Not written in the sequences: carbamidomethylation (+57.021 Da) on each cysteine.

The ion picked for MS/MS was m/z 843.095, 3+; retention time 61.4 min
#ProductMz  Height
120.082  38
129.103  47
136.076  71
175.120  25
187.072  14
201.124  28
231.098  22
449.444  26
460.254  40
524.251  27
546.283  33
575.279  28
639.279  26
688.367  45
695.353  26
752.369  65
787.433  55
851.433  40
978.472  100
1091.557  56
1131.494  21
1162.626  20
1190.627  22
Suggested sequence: VRFYEGPELVADSNVVLDTTM[+15.9949]R
How sure: 90%
Other contenders: none in contention
Chemical formula: C110H175N29O37S; Theoretical neutral mass: 2526.2424 Da; Explained intensity: 84%; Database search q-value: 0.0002; Organism: Equus caballus; Neutral mass: 2526.263 Da
Assigned peaks: b8 = 978.472; immonium Y = 136.076; b6 = 752.369; b9 = 1091.557; y7-CH4SO = 787.433; y6-CH4SO = 688.367; y4-CH4SO = 460.254; y7 = 851.433; immonium F = 120.082; b9++ = 546.283; y5-CH4SO = 575.279; y4 = 524.251; b5 = 695.353; y5 = 639.279; y1 = 175.120; b10 = 1190.627; a10 = 1162.626; internal EG = 187.072

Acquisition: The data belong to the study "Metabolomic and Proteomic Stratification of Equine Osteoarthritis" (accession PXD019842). Sampled organism(s): Equus caballus. Sample conditions: material: synovial fluid; extract: ProteoMiner depleted. Proteolysis: trypsin. Data acquired on Q Exactive.